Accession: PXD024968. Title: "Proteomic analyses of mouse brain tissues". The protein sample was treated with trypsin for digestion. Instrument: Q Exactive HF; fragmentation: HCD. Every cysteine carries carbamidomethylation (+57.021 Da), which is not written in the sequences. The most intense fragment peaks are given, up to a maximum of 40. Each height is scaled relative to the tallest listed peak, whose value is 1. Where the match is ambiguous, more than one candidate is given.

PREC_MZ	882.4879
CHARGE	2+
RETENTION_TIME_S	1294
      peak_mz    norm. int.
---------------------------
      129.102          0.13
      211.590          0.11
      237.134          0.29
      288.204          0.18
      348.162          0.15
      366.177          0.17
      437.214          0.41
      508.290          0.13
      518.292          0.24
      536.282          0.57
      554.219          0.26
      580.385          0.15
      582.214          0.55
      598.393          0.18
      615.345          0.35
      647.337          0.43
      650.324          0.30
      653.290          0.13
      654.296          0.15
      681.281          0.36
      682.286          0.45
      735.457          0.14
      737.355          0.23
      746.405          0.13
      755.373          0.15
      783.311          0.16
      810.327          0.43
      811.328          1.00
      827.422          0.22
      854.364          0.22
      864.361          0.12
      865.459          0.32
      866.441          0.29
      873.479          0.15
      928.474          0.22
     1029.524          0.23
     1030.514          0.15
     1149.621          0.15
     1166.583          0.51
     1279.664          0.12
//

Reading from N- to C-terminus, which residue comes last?
Residue: arginine (R).

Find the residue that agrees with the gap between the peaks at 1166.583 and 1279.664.
A gap of 113.081 fits leucine or isoleucine (L/I), residue mass 113.084.

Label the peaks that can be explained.
mz,ion
288.204,y2
437.214,internal HTTP
580.385,b5-H2O
598.393,b5
615.345,y5
735.457,b6
827.422,y7
873.479,precursor-H2O 2+
928.474,y8
1029.524,y9
1149.621,b10
1166.583,y10
1279.664,y11

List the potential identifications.
LKDKIHTTPDTPEIR
How sure: almost certain

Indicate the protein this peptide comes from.
Nebulin (Neb, A0A571BF58), residues 5752 to 5766.

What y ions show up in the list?
y2, y5, y7, y8, y9, y10 and y11.